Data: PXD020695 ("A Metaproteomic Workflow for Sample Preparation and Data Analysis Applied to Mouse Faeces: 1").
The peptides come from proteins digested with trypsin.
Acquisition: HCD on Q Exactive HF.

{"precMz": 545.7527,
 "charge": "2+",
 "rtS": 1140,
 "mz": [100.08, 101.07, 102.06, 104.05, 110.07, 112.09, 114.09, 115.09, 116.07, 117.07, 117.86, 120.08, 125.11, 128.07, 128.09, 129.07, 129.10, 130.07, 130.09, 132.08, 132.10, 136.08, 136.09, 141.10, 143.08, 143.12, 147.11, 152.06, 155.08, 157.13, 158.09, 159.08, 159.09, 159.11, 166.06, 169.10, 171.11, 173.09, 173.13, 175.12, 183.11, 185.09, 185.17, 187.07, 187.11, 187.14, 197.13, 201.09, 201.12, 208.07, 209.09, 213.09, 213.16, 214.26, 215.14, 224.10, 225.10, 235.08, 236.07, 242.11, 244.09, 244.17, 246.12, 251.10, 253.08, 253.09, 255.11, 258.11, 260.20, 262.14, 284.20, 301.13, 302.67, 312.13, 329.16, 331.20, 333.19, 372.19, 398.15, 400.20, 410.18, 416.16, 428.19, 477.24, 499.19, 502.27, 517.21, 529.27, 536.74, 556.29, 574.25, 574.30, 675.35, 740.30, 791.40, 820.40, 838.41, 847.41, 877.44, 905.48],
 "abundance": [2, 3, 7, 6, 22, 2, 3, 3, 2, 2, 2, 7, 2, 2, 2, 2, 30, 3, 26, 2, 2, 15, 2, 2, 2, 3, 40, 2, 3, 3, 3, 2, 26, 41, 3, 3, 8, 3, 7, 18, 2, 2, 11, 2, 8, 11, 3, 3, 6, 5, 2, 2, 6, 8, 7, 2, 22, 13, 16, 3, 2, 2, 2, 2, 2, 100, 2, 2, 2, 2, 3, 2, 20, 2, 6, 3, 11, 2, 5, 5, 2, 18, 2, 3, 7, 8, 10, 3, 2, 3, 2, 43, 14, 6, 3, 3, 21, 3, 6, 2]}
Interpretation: DHYTPGSWK
Probability: 99%
Other candidates: none in contention
Modified residues: none; Monoisotopic mass: 1089.4880 Da; Mass error: +2.6 ppm; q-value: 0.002; Neutral mass: 1089.491 Da; Residues whose order the peaks leave open: D1-H2, G6-S7
Peak annotations: 110.07 imm(H); 129.10 y1-H2O; 130.09 y1-NH3; 136.08 imm(Y); 147.11 y1; 155.08 PG internal; 159.09 imm(W); 224.10 PGS-H2O internal; 225.10 a2; 235.08 b2-H2O; 242.11 PGS internal; 253.09 b2; 301.13 HY internal; 333.19 y2; 398.15 b3-H2O; 416.16 b3; 428.19 PGSW internal; 477.24 y4; 499.19 b4-H2O; 517.21 b4; 536.74 prec-H2O(2+); 556.29 y5-H2O; 574.30 y5; 675.35 y6; 740.30 b7-H2O; 820.40 y7-H2O; 838.41 y7